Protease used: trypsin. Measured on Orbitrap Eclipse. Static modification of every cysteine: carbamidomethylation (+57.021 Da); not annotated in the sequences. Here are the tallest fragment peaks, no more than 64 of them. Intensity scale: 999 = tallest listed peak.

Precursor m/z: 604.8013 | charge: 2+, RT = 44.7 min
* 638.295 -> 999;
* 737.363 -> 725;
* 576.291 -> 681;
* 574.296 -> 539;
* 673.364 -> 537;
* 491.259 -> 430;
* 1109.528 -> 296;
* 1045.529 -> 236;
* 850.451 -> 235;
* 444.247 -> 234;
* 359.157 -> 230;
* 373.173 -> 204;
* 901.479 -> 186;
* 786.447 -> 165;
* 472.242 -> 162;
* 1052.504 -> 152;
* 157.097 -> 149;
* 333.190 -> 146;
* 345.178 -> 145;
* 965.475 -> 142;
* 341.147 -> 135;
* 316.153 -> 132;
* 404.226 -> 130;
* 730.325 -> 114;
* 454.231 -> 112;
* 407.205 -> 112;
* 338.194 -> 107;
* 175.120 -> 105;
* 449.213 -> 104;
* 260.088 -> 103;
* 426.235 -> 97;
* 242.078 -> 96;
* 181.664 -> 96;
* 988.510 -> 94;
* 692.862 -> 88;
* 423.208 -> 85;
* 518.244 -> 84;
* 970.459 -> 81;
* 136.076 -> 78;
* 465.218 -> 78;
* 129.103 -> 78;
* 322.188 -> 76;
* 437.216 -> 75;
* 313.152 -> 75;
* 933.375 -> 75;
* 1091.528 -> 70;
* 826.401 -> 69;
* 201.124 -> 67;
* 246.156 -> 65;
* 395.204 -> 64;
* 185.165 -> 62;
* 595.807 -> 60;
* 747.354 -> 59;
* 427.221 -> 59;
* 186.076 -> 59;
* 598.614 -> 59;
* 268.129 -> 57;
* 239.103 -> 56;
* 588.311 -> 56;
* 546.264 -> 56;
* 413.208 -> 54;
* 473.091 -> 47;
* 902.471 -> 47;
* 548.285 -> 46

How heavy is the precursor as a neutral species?
The expression (m/z − 1.00728) × 2 evaluates to 1207.588 Da.

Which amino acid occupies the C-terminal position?
R (arginine).

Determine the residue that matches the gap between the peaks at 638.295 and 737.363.
The separation is 99.068, consistent with valine (V) at residue mass 99.068.

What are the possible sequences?
VGSDLVM[Oxidation]SASAR, probability 99%

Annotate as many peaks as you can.
129.10 is a2; 157.10 is b2; 175.12 is y1; 242.08 is int GSD-H2O; 246.16 is y2; 260.09 is int GSD; 316.15 is int SDL; 333.19 is y3; 341.15 is b4-H2O; 359.16 is b4; 373.17 is int GSDL; 404.23 is y4; 444.25 is a5; 454.23 is b5-H2O; 472.24 is b5; 491.26 is y5; 518.24 is y10-NH3^2+; 546.26 is y11-H2O^2+; 574.30 is y6-CH4SO; 638.30 is y6; 673.36 is y7-CH4SO; 737.36 is y7; 786.45 is y8-CH4SO; 850.45 is y8; 901.48 is y9-CH4SO; 965.48 is y9; 988.51 is y10-CH4SO; 1045.53 is y11-CH4SO; 1052.50 is y10; 1091.53 is y11-H2O; 1109.53 is y11

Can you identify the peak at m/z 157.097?
For m/z 157.097, the assignment is b2: the first 2 residues (VG), charge 1+.